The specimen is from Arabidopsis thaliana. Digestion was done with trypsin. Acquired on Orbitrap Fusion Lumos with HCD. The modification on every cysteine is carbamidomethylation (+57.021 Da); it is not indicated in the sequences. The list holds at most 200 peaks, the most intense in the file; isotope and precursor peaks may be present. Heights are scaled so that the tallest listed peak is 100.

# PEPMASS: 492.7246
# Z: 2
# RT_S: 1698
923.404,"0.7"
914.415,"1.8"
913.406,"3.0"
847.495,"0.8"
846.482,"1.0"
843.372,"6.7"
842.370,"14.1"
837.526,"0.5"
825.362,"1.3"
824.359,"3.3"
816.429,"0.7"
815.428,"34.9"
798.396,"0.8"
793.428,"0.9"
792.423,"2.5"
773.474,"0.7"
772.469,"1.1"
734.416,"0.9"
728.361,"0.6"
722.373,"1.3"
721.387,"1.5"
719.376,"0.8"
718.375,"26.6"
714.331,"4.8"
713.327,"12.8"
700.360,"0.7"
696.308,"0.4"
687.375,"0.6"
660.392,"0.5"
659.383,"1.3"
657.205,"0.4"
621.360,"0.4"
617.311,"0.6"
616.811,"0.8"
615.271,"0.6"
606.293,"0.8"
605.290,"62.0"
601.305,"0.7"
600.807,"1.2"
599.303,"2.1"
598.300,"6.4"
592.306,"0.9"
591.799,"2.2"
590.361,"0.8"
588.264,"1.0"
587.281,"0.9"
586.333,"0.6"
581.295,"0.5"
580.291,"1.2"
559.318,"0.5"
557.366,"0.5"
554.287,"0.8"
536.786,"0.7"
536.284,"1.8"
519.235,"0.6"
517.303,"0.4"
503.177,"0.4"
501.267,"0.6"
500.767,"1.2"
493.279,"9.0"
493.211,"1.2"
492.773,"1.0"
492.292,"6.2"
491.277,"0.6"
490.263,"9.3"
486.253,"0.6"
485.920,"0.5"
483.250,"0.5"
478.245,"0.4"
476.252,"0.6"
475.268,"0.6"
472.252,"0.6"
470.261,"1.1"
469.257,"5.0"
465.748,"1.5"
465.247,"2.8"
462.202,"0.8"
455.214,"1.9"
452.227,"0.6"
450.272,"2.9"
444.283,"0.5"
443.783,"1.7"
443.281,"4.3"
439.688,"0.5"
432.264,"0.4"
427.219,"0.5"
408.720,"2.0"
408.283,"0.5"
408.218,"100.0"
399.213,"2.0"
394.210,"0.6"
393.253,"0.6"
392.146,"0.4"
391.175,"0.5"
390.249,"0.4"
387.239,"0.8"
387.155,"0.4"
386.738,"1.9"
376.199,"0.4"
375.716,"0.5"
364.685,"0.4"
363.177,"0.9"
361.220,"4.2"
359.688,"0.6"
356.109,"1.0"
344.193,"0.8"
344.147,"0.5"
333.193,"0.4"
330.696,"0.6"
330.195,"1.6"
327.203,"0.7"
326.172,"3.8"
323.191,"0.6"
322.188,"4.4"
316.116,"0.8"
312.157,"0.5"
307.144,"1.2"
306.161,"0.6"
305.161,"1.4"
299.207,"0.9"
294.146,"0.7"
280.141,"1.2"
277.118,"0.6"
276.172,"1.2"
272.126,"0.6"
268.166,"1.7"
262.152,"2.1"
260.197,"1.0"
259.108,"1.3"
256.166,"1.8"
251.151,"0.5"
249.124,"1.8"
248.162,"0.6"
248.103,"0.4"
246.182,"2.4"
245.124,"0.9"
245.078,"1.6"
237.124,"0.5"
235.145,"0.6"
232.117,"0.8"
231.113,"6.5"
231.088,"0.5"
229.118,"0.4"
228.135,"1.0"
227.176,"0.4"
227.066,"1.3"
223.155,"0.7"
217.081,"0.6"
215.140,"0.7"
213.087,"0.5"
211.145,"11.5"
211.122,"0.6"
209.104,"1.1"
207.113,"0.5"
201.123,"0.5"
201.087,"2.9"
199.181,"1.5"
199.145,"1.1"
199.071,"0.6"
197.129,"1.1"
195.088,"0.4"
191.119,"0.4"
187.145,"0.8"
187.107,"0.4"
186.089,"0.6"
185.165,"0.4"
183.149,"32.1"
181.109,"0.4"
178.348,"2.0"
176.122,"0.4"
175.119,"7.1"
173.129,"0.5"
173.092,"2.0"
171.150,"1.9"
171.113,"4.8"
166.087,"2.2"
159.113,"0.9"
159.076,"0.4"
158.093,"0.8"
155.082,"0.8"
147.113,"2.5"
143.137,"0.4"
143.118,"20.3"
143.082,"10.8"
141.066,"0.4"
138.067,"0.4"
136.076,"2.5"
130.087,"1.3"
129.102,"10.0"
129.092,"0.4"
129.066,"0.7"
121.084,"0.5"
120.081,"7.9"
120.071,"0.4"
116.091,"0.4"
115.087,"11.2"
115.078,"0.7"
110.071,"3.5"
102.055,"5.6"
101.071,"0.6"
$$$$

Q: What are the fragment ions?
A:
102.055	immonium E
115.087	a2
116.091	a2+i
120.081	immonium F
121.084	immonium F+i
143.082	b2
158.093	y1-NH3
175.119	y1
176.122	y1+i
272.126	b3
305.161	y2-NH3
322.188	y2
323.191	y2+i
387.155	b4
452.227	y3-NH3
469.257	y3
470.261	y3+i
580.291	y4-H2O
581.295	y4-H2O+i
598.300	y4
599.303	y4+i
713.327	y5
714.331	y5+i
824.359	y6-H2O
825.362	y6-H2O+i
842.370	y6
843.372	y6+i
913.406	y7
914.415	y7+i

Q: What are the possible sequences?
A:
  AAEDEFFR	99%